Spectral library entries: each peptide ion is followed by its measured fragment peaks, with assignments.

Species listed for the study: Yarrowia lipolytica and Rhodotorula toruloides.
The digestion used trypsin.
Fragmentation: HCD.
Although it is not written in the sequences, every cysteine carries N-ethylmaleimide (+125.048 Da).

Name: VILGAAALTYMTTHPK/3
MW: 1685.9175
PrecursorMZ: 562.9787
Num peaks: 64
129.102 2 y1-H2O
130.065 4
136.075 6 immonium Y
147.113 3 y1
157.133 4
171.112 5 int LG
178.320 3
185.165 100 a2
197.128 2
199.180 4 int IL-CO
200.103 5 int GAA
213.160 47 b2
227.175 3 int IL
237.124 3
242.150 11 int LGA
243.146 4
244.165 19 y2
268.166 4
271.140 15 int GAAA
285.192 6
313.187 10 int LGAA
326.244 3 b3
339.203 7
356.229 12
381.225 6 y3
384.224 21
426.272 3
452.287 5
467.262 5
469.313 6
482.273 5 y4
485.271 3
489.741 4 y8^2
497.309 9
546.280 4 y9^2
580.344 4
581.801 5 y10^2
583.320 17 y5
596.376 4 b7
598.356 3
617.320 9 y11^2
630.322 3
634.266 3
652.838 9 y12^2
672.343 6 y13-H2O^2
681.348 30 y13^2
714.361 27 y6
728.886 11 y14-H2O^2
735.314 4
737.890 83 y14^2
743.404 3
794.432 6 y15^2
877.422 38 y7
940.580 4
960.458 3 y8-H2O
978.471 67 y8
1073.539 4 y9-H2O
1091.553 41 y9
1144.578 3 y10-H2O
1162.590 24 y10
1213.597 4
1231.611 4
1233.625 7 y11
1361.694 3 y13
Est. probability: 99%

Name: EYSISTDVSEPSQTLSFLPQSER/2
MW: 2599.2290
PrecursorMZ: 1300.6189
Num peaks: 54
117.835 1
118.383 2
120.806 2
127.601 1
165.525 4
175.118 4 y1
178.314 7
182.284 2
201.123 3 int SI
208.612 2
214.228 2
293.113 3 b2
362.133 11 b3-H2O
380.143 7 b3
391.190 6 y3
447.227 3
457.210 3
465.235 2
475.217 9 b4-H2O
486.219 3
532.210 3
562.248 5 b5-H2O
585.290 3
616.304 97 y5
645.293 3
673.284 3
714.324 3
729.386 26 y6
743.362 2
760.316 5
778.326 5 b7-H2O
796.336 5 b7
874.462 3
876.453 9 y7
877.391 8 b8-H2O
895.398 6 b8
963.486 27 y8
964.471 2
1076.568 12 y9
1077.036 3
1093.467 9 b10-H2O
1111.490 4 b10
1177.619 12 y10
1305.672 3 y11
1392.710 4 y12
1489.332 4
1489.760 100 y13
1490.717 4
1600.748 3
1618.806 15 y14
1619.781 3
1705.834 36 y15
1804.913 6 y16
1919.951 5 y17
Est. probability: 99%

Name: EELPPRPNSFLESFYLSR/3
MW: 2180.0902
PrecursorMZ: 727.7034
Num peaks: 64
120.080 7 immonium F
136.075 2 immonium Y
175.118 2 y1
178.327 2
197.127 2
201.122 3 int LS
213.086 2
215.138 7 int EL-CO
229.118 3
231.097 5 a2
241.081 5 b2-H2O
243.133 6 int EL
259.091 17 b2
262.150 2 y2
288.202 2
324.191 2
325.176 2
342.200 1
354.165 2 b3-H2O
372.175 3 b3
375.235 4 y3
384.711 3
398.708 2
455.250 3
519.772 6
538.297 10 y4
563.285 2
584.284 4
597.977 3
603.980 16 y15^3
640.835 2 b11^2
685.366 8 y5
704.367 2 b6-H2O
770.385 2
772.398 19 y6
789.053 5
789.387 13
808.413 2 y13^2
812.733 5
813.067 11
814.410 7
847.942 2 y14-H2O^2
849.742 2
850.077 6
855.748 2
856.080 7
856.940 18 y14^2
882.939 2
883.434 4 y7-H2O
889.102 2
896.462 4 y15-H2O^2
901.440 20 y7
905.466 100 y15^2
909.497 2
962.008 20 y16^2
984.488 2
1002.500 4 b9-H2O
1014.522 7 y8
1028.561 2
1038.529 3
1149.566 9 b10-H2O
1167.567 5 b10
1183.583 2
1262.654 3 b11-H2O
Est. probability: 99%

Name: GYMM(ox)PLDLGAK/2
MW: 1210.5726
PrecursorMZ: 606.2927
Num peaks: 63
110.071 2
120.080 2
129.102 2 y1-H2O
130.086 1 y1-NH3
136.075 7 immonium Y
136.085 1
147.112 3 y1
178.323 5
183.148 2
186.732 1
187.088 3
193.096 23 a2
198.057 17
221.091 14 b2
258.159 2
259.107 2
262.057 3
275.171 5 y3
279.083 12 int MM(ox)
286.155 3
307.111 8
326.170 3 int PLD
334.123 2 b3-H2O
352.132 23 b3
357.213 2 y7^2
368.126 3
388.255 10 y4
398.731 3 y8-CH4SO^2
400.192 2
411.259 2
430.730 8 y8^2
464.254 3 y9-CH4SO^2
483.268 3
496.251 13 y9^2
499.168 9 b4
503.282 5 y5
517.778 2
547.772 1
567.311 3 int PLDLGA
574.294 16 precursor-CH4SO^2
577.797 2
586.291 1
588.775 4
597.296 1
598.292 2
616.368 2 y6
695.408 2 y7-H2O
697.367 3
698.367 3
713.418 100 y7
760.333 1 b7-CH4SO
796.457 8 y8-CH4SO
811.442 1
842.437 2 y8-H2O
860.452 24 y8
860.631 2
924.480 4
925.490 7
925.675 1
927.500 6 y9-CH4SO
961.498 1
991.494 13 y9
1001.475 1 b10-CH4SO
Est. probability: 99%

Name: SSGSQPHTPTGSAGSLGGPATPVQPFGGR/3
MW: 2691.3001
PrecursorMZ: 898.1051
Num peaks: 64
169.095 6 int PA
169.132 3
178.313 3
226.116 4 int QP
233.162 3
235.117 4 int PH
270.143 8 int PAT
289.162 4 y3
294.179 7
309.157 3
325.184 6 int PVQ
327.163 3 int GPAT
336.165 3 int PHT
345.101 3
366.176 5
384.186 3
409.207 4
429.232 6 y8^2
436.228 3 y4
470.753 3 y9-H2O^2
479.755 7 y9^2
492.168 3
533.279 40 y5
554.795 5 y11-H2O^2
563.801 5 y11^2
592.310 3 y12^2
605.251 9
617.773 4 b14-H2O^2
626.781 3 b14^2
638.273 17
652.777 4
661.321 11
661.792 3
662.342 3
724.330 3
752.321 4
760.403 3 y7
775.355 4
782.338 16 b8
784.343 4
806.377 4
840.437 3 y8-NH3
857.454 100 y8
880.412 7
892.423 4 precursor-NH3^3
909.411 4 b21-H2O^2
918.422 4 b21^2
958.501 21 y9
1029.542 4 y10
1120.533 3 b25-NH3^2
1124.496 3 b12
1126.589 30 y11
1183.612 12 y12
1195.524 3 b13
1240.340 3
1240.631 33 y13
1252.543 4 b14
1321.551 6
1339.584 5 b15
1353.704 3 y14
1434.649 4 b16-H2O
1452.654 7 b16
1509.675 5 b17
1566.701 12 b18
Est. probability: 99%